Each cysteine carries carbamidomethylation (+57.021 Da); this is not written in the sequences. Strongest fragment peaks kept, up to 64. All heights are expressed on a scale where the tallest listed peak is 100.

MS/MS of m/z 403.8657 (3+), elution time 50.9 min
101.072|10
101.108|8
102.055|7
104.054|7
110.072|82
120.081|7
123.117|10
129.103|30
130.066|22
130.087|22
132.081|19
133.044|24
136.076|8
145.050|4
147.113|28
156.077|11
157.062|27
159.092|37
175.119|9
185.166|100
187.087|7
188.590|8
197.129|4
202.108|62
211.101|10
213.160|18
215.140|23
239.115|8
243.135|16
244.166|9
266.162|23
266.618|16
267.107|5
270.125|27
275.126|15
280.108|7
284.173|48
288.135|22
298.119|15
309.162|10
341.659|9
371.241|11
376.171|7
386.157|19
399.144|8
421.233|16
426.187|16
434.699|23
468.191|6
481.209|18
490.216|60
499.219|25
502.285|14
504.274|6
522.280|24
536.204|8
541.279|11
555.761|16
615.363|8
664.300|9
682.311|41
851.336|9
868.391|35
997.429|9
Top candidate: VIQ[Deamidated]WCTHHK
Posterior probability: 0.99
Mods: deamidation on Q3
Elemental formula: C54H80N16O14S
Monoisotopic mass: 1208.5761 Da
Mass error: -0.7 ppm
Cleavages seen: 8 of 8
Protein match: S-phase kinase-associated protein 1 (SKP1, P63208)
Protein's organism: Homo sapiens
Measured neutral mass: 1208.575 Da
Order not shown by the fragments: none
Explained peaks: 101.11: immonium K, 110.07: immonium H, 129.10: y1-H2O+, 130.09: y1-NH3+, 133.04: immonium C(cam), 147.11: y1+, 159.09: immonium W, 185.17: a2+, 213.16: b2+, 215.14: internal-IQ[Deamidated]-CO, 239.12: internal-TH, 243.14: internal-IQ[Deamidated], 266.16: y2-H2O+, 275.13: internal-HH, 284.17: y2+, 341.66: y5++, 376.17: internal-THH, 399.14: internal-CTH, 421.23: y3+, 426.19: y6-NH3++, 434.70: y6++, 490.22: y7-H2O++, 499.22: y7++, 504.27: y4-H2O+, 522.28: y4+, 536.20: internal-CTHH, 555.76: y8++, 664.30: y5-H2O+, 682.31: y5+, 868.39: y6+, 997.43: y7+

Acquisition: Sampled organism(s): Homo sapiens. The sample: material: cells; extract: HLA class I bound peptides (immunoprecipitation); fraction: SCX fraction 3. Fragmentation by HCD.